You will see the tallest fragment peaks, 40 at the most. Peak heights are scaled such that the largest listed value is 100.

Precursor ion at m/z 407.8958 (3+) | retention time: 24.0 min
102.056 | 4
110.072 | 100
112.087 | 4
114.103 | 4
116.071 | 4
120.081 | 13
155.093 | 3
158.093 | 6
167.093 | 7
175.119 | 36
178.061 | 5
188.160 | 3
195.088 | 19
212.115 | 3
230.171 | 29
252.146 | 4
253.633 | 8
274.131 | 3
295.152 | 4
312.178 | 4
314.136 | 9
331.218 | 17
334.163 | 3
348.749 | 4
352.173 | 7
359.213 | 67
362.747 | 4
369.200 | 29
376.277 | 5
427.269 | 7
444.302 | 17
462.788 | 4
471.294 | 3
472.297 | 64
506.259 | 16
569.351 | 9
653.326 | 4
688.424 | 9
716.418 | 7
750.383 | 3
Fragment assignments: 175.119 y1 +R, 312.178 y2 +H, 369.200 y3 +G, 506.259 y4 +H, 253.633 y4++, 653.326 y5 +F, 750.383 y6 +P, 359.213 b1 +(tmt)-E, 472.297 b2 +L, 569.351 b3 +P, 716.418 b4 +F, 158.093 y1-NH3, 295.152 y2-NH3, 352.173 y3-NH3, 331.218 a1, 444.302 a2, 688.424 a4, 167.093 int. HG-CO, 195.088 int. HG, 102.056 immonium E, 110.072 immonium H, 112.087 immonium R-NH3, 120.081 immonium F, 230.171 tag ion
Top hit: (tmt)-ELPFHGHR
P(correct): 99%
Modifications: a TMT 6/10/11-plex tag on the N-terminus
Precursor error: +3.1 ppm
Share of listed intensity explained: 88%
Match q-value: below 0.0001
Protein match: Haloacid dehalogenase-like hydrolase domain-containing 5 (Hdhd5, Q91WM2)
Taxon: Mus musculus
Neutral mass: 1220.666 Da
Order not fixed by the main ion series: none

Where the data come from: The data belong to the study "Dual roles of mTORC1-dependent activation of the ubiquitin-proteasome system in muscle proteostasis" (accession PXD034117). The material is from Mus musculus. Conditions of this sample: material: skeletal muscle. Digestion enzyme: trypsin. MS/MS acquired on Q Exactive HF.